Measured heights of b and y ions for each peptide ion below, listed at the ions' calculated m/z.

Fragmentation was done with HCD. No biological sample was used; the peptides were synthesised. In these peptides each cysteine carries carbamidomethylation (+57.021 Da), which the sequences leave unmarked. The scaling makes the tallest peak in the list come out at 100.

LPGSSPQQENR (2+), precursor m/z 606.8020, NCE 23
<peaks>
175.119  9 [y1]
289.162  9 [y2]
355.198  9 [b4]
442.230  9 [b5]
550.260  100 [y10(2+)]
771.374  25 [y6]
858.406  7 [y7]
1002.460  13 [y9]
</peaks>

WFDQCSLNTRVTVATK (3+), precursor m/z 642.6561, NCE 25
<peaks>
147.113  2 [y1]
248.160  2 [y2]
319.198  1 [y3]
334.155  13 [b2]
438.269  1 [y8(2+)]
449.182  4 [b3]
495.291  3 [y9(2+)]
551.833  5 [y10(2+)]
595.349  7 [y11(2+)]
675.364  20 [y12(2+)]
739.393  17 [y13(2+)]
796.907  100 [y14(2+)]
839.904  1 [b14(2+)]
870.441  36 [y15(2+)]
890.428  2 [b15(2+)]
</peaks>

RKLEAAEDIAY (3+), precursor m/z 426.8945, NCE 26
<peaks>
182.081  78 [y1]
253.118  14 [y2]
299.687  2 [b5(2+)]
335.206  3 [b6(2+)]
398.287  1 [b3]
399.727  7 [b7(2+)]
457.241  100 [b8(2+)]
513.783  16 [b9(2+)]
527.330  3 [b4]
549.301  4 [b10(2+)]
598.367  7 [b5]
669.404  6 [b6]
798.447  6 [b7]
913.474  37 [b8]
1026.558  2 [b9]
</peaks>

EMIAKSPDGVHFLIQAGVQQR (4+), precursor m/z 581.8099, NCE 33
<peaks>
175.119  20 [y1]
216.122  5 [y3(2+)]
261.090  19 [b2]
265.656  5 [y4(2+)]
303.178  21 [y2]
329.685  6 [y6(2+)]
374.174  10 [b3]
431.236  100 [y3]
445.212  5 [b4]
530.305  35 [y4]
556.292  5 [b15(3+)]
573.307  5 [b5]
583.287  31 [b11(2+)]
587.326  97 [y5]
656.821  35 [b12(2+)]
658.363  83 [y6]
660.339  8 [b6]
713.363  51 [b13(2+)]
717.374  3 [b20(3+)]
732.397  5 [y20(3+)]
769.905  26 [b14(2+)]
786.422  15 [y7]
832.947  3 [y15(2+)]
833.935  12 [b15(2+)]
869.453  5 [b16(2+)]
876.463  6 [y16(2+)]
897.964  4 [b17(2+)]
899.506  3 [y8]
</peaks>

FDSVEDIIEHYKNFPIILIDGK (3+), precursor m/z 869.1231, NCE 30
<peaks>
147.113  13 [y1]
204.134  40 [y2]
263.103  100 [b2]
319.161  38 [y3]
350.135  68 [b3]
432.245  31 [y4]
434.779  11 [y8(2+)]
545.329  35 [y5]
658.413  23 [y6]
693.273  9 [b6]
710.914  7 [y12(2+)]
771.497  10 [y7]
779.443  16 [y13(2+)]
843.964  25 [y14(2+)]
868.550  63 [y8]
900.506  29 [y15(2+)]
957.048  20 [y16(2+)]
1014.562  52 [y17(2+)]
1079.083  99 [y18(2+)]
1128.617  29 [y19(2+)]
1172.133  61 [y20(2+)]
1229.647  28 [y21(2+)]
1257.757  9 [y11]
</peaks>

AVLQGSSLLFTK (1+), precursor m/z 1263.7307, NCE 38
<peaks>
147.113  43 [y1]
171.113  96 [b2]
248.160  76 [y2]
284.197  61 [b3]
395.229  100 [y3]
412.255  35 [b4]
469.277  39 [b5]
508.313  73 [y4]
643.341  29 [b7]
708.429  27 [y6]
756.425  26 [b8]
852.483  16 [y8]
</peaks>